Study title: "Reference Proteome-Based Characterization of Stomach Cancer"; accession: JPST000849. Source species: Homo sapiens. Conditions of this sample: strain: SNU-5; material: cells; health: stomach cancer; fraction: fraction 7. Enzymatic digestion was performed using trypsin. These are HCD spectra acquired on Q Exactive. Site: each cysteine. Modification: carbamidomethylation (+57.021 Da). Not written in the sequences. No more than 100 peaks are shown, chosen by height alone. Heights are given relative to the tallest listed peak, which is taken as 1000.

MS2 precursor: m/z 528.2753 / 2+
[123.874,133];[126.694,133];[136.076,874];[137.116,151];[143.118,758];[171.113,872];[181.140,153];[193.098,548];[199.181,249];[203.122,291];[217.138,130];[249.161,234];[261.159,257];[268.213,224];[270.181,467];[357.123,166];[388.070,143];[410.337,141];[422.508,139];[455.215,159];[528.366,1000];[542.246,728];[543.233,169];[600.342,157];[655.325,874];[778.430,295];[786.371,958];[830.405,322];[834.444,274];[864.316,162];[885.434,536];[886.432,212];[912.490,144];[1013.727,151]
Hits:
- AVVMISCNR[+6.0201] - near certain
Mods: a heavy SILAC label on R9; Calculated monoisotopic mass: 1054.5359 Da; Error: +0.1 ppm; Bonds covered: 6 of 8; Taxon: Homo sapiens; Order taken from the database: A1-V2, C7-N8
Identified fragments: 786.37 (y6); 655.33 (y5); 171.11 (b2); 143.12 (a2); 542.25 (y4); 885.43 (y7); 270.18 (b3); 886.43 (y7 isotope); 455.22 (y3); 181.14 (y1)